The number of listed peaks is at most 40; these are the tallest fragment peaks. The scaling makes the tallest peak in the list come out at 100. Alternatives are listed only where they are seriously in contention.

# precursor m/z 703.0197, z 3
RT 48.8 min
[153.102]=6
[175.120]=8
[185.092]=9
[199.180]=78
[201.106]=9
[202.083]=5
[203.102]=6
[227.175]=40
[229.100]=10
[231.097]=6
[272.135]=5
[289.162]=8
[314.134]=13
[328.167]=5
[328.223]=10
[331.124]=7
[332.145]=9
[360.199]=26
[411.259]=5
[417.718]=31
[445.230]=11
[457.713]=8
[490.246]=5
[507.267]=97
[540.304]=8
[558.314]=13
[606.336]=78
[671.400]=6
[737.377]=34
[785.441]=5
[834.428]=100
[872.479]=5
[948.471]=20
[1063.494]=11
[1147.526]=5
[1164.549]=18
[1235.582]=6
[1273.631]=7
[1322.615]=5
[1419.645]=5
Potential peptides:
- IITTELNSATDNPMVFANR (prob. 0.99)
Modified residues: none; Formula: C90H147N25O31S; Organism: Homo sapiens
Fragment matches: y7 834.428 | y4 507.267 | a2 199.180 | y5 606.336 | b2 227.175 | y6 737.377 | y7^2 417.718 | y3 360.199 | y8 948.471 | y10 1164.549 | b5 558.314 | internal TTE-18 314.134 | y9 1063.494 | internal ITTE 445.230 | b3 328.223 | internal PM 229.100 | internal PM-28 201.106 | internal TTE 332.145 | internal TT-18 185.092 | y2 289.162 | b5-18 540.304 | y1 175.120 | b12 1273.631 | internal TDN 331.124 | y11 1235.582 | internal TT 203.102 | internal TE 231.097 | b6 671.400 | y10-17 1147.526 | internal NS 202.083 | y12 1322.615 | b4-18 411.259 | internal PMV 328.167 | y4-17 490.246 | b7 785.441 | b8 872.479 | y2-17 272.135

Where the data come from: Species of origin: Homo sapiens. The method of fragmentation was HCD.